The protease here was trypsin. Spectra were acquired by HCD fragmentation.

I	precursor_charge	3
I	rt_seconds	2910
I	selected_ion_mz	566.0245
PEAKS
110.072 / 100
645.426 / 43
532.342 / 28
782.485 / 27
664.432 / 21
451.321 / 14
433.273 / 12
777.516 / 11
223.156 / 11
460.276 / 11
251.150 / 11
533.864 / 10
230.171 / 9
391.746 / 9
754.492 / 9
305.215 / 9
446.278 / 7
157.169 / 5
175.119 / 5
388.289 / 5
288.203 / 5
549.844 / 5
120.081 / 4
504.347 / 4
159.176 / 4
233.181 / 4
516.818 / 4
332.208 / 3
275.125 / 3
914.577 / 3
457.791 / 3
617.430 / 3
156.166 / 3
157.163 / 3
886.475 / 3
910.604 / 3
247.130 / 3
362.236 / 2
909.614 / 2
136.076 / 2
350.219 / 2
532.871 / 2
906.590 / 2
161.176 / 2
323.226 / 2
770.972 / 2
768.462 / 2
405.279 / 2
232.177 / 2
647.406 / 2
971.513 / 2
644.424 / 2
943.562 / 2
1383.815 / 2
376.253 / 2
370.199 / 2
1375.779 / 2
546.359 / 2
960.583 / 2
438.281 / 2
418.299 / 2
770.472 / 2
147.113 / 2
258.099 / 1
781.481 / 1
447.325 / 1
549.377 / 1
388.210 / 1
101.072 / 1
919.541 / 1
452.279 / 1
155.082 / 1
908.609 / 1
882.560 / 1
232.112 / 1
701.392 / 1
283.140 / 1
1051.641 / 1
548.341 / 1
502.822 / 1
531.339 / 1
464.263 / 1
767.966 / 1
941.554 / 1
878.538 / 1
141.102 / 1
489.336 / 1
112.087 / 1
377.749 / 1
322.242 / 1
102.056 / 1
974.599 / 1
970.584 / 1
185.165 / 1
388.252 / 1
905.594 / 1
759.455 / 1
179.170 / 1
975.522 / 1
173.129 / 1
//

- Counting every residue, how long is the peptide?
  10 residues long.

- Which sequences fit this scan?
  1. (tmtpro)-GAVLHHLVNK(tmtpro) (99%)

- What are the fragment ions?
  imm H (110.072) | internal-LH-CO (223.156) | internal-HH-CO (247.130) | internal-LH (251.150) | internal-HH (275.125) | cleaved tag (305.215) | internal-VLH (350.219) | b1 (362.236) | internal-LHH (388.210) | b5(2+) (391.746) | a2 (405.279) | b2 (433.273) | y1 (451.321) | y5(2+) (457.791) | b6(2+) (460.276) | internal-HLVN (464.263) | a3 (504.347) | b7(2+) (516.818) | b3 (532.342) | y2-NH3 (548.341) | a4 (617.430) | b4 (645.426) | y3-NH3 (647.406) | y3 (664.432) | a5 (754.492) | y4 (777.516) | b5 (782.485) | y5 (914.577) | b6 (919.541) | y6 (1051.641)

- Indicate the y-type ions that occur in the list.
  y1, y3, y4, y5 and y6.

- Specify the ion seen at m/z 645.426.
  Peak at m/z 645.426, assigned b4: the first 4 residues (GAVL), charge 1+.

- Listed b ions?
  b1, b2, b3, b4, b5, b6 and b7.

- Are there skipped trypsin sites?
  None present.